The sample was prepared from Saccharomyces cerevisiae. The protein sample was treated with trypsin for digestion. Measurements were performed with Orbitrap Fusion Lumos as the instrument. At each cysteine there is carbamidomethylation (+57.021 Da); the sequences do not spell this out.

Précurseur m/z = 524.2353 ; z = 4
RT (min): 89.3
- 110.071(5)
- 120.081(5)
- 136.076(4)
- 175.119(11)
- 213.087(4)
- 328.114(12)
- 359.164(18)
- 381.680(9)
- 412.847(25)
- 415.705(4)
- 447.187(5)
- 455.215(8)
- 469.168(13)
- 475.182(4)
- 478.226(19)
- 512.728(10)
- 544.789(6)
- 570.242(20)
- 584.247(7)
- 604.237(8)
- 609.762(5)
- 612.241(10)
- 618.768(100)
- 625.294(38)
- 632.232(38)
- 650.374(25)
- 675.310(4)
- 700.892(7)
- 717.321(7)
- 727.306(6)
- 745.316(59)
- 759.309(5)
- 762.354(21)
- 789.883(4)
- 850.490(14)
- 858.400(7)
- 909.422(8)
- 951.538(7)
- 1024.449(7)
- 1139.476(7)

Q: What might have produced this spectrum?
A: {"N(+0.98)DTHYLLPDDFHFSTDR": "high"}

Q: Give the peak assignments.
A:
618.768  y10^2
745.316  b6
625.294  y5
632.232  b5
412.847  y10^3
762.354  y6
570.242  y9^2
478.226  y4
469.168  b4
328.114  internal PDD
175.119  y1
512.728  y8^2
612.241  internal PDDFH
381.680  y6^2
604.237  a5
909.422  y7
455.215  y7^2
717.321  a6
584.247  b10-H2O^2
1139.476  y9
858.400  b7
1024.449  y8
727.306  b6-H2O
609.762  y10-H2O^2
110.071  imm(H)
120.081  imm(F)
759.309  internal PDDFHF
136.076  imm(Y)
475.182  internal PDDF
675.310  y11^2
213.087  internal PD

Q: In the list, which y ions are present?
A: y1, y4, y5, y6, y7, y8, y9, y10 and y11.

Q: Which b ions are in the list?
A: b4, b5, b6 and b7.

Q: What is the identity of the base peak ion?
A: The peak at m/z 618.768 comes from y10^2, that is, the last 10 residues (PDDFHFSTDR), charge 2+.